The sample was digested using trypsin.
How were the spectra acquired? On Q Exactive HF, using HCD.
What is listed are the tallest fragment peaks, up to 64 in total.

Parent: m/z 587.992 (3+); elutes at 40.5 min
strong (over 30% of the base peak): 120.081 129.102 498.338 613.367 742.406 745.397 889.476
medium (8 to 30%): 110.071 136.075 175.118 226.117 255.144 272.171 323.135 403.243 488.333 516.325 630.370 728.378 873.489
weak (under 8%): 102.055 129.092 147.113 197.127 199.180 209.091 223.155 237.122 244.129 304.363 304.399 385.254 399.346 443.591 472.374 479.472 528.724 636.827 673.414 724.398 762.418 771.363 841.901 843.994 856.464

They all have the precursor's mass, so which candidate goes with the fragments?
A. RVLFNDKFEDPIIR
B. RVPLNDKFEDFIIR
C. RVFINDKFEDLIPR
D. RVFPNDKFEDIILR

(C)
Matched ions (b and y): 9 for A, 1 for B, 12 for C and 2 for D.

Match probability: 0.99
Peak annotations:
102.055: imm. E
175.118: y1
244.129: DK internal
255.144: y2-NH3
272.171: y2
385.254: y3
403.243: b3
488.333: a4
498.338: y4
516.325: b4
613.367: y5
630.370: b5
724.398: y6-H2O
742.406: y6
745.397: b6
856.464: b7-NH3
873.489: b7
889.476: y7